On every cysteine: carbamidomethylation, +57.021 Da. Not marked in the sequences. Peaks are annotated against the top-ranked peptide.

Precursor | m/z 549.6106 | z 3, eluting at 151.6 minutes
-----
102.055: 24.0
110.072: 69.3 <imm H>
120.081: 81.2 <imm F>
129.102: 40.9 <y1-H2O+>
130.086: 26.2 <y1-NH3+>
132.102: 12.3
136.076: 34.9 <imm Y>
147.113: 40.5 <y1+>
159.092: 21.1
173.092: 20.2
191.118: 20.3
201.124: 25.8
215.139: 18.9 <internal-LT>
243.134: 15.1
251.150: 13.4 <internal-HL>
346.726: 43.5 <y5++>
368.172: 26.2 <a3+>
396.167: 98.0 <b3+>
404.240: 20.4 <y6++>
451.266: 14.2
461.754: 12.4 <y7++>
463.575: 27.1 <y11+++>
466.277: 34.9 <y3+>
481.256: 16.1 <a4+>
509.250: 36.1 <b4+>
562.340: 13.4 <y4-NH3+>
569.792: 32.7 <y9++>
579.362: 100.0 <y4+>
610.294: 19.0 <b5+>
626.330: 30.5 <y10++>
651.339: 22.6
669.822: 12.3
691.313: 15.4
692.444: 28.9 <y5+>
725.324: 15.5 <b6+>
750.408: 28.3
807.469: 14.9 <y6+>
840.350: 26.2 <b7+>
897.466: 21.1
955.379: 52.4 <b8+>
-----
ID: (pyro)-QFHLTDDDLLRYK
How sure: secure
PTMs: cyclisation to pyroglutamate on the N-terminus; Precursor mass error: -0.0 ppm; Taxon: Homo sapiens; Residues whose order the peaks leave open: Q1-F2, R11-Y12

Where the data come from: In terms of species, the sample is from Homo sapiens. Recorded for this sample: method: Q Exactive, LC-MS/MS. Peptides were generated by digestion with trypsin. MS2 fragmentation method: HCD.